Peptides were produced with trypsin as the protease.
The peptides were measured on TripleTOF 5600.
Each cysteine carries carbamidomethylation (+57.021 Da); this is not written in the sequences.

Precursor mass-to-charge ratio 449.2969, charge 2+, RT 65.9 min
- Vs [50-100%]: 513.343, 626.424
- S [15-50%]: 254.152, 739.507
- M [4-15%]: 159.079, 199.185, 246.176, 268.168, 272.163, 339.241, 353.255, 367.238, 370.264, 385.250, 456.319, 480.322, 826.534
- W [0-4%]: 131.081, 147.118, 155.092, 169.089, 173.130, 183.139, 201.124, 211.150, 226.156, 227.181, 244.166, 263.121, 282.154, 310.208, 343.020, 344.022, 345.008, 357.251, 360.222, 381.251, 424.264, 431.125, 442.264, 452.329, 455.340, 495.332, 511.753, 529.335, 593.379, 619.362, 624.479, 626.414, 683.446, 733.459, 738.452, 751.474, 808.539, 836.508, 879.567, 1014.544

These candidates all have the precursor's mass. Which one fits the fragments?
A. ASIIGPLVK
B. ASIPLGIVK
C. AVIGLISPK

A. b and y ion matches: 12 for A, 8 for B and 3 for C.

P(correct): 99%
Fragment annotation: 131.081 a2 | 159.079 b2 | 173.130 int SI-CO | 201.124 int SI | 244.166 a3 | 246.176 y2 | 254.152 b3-H2O | 268.168 int IGP | 272.163 b3 | 357.251 a4 | 367.238 b4-H2O | 370.264 y7^2 | 381.251 int IIGP | 385.250 b4 | 442.264 b5 | 456.319 y4 | 513.343 y5 | 626.424 y6 | 733.459 b8-H2O | 739.507 y7 | 751.474 b8 | 808.539 y8-H2O | 826.534 y8